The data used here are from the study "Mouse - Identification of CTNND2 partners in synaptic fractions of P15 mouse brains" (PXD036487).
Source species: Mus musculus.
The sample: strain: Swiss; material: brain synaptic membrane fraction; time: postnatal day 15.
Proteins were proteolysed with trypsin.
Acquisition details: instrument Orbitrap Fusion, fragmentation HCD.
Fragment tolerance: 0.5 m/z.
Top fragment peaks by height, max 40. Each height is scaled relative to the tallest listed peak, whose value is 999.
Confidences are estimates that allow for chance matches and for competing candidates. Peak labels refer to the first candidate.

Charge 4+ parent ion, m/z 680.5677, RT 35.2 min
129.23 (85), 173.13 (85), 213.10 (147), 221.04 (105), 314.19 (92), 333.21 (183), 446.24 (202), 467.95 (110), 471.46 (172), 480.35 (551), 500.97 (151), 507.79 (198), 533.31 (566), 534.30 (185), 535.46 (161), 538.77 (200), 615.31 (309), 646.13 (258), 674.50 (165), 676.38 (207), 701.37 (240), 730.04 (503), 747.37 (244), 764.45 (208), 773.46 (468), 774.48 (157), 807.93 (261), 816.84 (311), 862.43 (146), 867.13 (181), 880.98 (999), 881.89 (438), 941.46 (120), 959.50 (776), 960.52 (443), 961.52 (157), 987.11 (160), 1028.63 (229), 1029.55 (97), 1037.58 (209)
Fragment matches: 333.21 (y3); 446.24 (y4); 533.31 (y5); 747.37 (y7); 862.43 (y8); 959.50 (y9); 480.35 (y9^2+); 507.79 (b9^2+); 615.31 (b11^2+); 701.37 (b13^2+); 467.95 (b13^3+); 730.04 (b14^2+); 773.46 (b15^2+); 816.84 (b16^2+); 880.98 (b17^2+); 987.11 (b19^2+); 1037.58 (b20^2+); 941.46 (y9-H2O); 764.45 (b15-H2O^2+); 807.93 (b16-H2O^2+); 1028.63 (b20-H2O^2+); 676.38 (prec-H2O^4+); 534.30 (y5 M+1); 960.52 (y9 M+1)
Proposed sequence: GRRDGEDLDSQGDGSSQPDTISIASR
ID confidence: near certain
Mods: none; Theoretical neutral mass: 2718.2441 Da; Precursor mass error: -0.9 ppm; Matched intensity: 75%; Bonds covered: 13 of 25; Organism: Mus musculus; Observed mass: 2718.242 Da; Stretches of unproven order: G1-D9, S10-Q11, G12-D13, A24-R26